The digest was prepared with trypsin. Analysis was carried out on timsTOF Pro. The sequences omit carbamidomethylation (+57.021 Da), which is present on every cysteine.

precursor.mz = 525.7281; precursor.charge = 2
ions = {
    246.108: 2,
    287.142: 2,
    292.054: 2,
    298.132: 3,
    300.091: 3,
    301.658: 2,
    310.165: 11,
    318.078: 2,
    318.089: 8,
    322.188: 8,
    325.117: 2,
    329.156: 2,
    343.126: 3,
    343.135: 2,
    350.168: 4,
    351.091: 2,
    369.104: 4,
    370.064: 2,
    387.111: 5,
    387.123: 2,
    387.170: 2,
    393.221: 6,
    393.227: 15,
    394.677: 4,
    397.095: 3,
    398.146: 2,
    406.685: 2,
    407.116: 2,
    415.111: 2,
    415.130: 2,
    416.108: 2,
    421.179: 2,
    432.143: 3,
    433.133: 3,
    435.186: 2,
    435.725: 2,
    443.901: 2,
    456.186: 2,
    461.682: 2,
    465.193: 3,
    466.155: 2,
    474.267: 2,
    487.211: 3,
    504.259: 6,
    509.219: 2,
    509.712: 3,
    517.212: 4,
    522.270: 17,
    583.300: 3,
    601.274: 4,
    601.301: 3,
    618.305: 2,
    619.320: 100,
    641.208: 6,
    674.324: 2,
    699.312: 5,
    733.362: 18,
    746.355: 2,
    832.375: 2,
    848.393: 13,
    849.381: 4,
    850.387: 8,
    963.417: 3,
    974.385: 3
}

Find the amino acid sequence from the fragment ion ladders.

The precursor, m/z 525.7281 with charge state 2+, has neutral mass 1049.442 Da.

Series: y; read from: C-terminus; start: water plus a proton (19.018):
y2 322.188: +303.170 = a gap that fits F + R (order open)
y3 393.227: +71.039 = A
y4 522.270: +129.043 = E
y5 619.320: +97.050 = P
y6 733.362: +114.042 = N
y7 848.393: +115.031 = D
y8 963.417: +115.024 = D
Interval from the last y ion to the full peptide (MH+): 87.03 = S

We read the b series from the N-terminus, starting from a proton (1.007):
b(n) 318.089: +317.082 = a gap of unknown composition
b(n) 432.143: +114.054 = N

So far the sequence reads SDDNPEA(303.170 Da), with masses in place of the unread parts.

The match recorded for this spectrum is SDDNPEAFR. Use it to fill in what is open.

303.170 Da is FR, whose residues add up to 303.170.
The peptide's calculated mass is 1049.441 Da.

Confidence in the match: 0.99
Fragment assignments: [(310.165, "y5(2+)"), (318.089, "b3"), (322.188, "y2"), (393.227, "y3"), (415.111, "b4-NH3"), (432.143, "b4"), (504.259, "y4-H2O"), (517.212, "p-NH3(2+)"), (522.270, "y4"), (601.301, "y5-H2O"), (619.320, "y5"), (641.208, "b6-NH3"), (733.362, "y6"), (848.393, "y7"), (963.417, "y8")]